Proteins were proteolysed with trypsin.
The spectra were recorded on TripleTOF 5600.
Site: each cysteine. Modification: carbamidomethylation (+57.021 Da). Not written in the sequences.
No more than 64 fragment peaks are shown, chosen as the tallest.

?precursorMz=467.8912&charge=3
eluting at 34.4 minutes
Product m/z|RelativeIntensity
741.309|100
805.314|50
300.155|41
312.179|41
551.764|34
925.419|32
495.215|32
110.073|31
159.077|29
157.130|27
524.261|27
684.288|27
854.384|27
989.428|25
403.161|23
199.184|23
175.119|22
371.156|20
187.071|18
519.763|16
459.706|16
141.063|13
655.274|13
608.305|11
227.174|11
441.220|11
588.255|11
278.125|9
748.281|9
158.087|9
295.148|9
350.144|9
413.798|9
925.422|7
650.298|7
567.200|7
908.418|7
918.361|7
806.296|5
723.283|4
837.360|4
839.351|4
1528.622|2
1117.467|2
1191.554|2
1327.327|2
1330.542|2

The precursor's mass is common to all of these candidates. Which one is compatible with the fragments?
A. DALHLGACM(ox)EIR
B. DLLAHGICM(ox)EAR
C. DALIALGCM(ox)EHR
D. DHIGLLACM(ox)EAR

Option C, DALIALGCM(ox)EHR.

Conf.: high
Annotated peaks: 110.073 imm H | 158.087 y1-NH3+ | 159.077 a2+ | 175.119 y1+ | 187.071 b2+ | 199.184 internal-LI-CO | 227.174 internal-LI | 295.148 y2-NH3+ | 300.155 b3+ | 312.179 y2+ | 371.156 y6-CH4SO++ | 403.161 y6++ | 441.220 y3+ | 459.706 y7++ | 495.215 y8++ | 519.763 y9-CH4SO++ | 524.261 y4-CH4SO+ | 551.764 y9++ | 588.255 y4+ | 608.305 y10++ | 684.288 y5-CH4SO+ | 741.309 y6-CH4SO+ | 748.281 y5+ | 805.314 y6+ | 854.384 y7-CH4SO+ | 918.361 y7+ | 925.422 y8-CH4SO+ | 989.428 y8+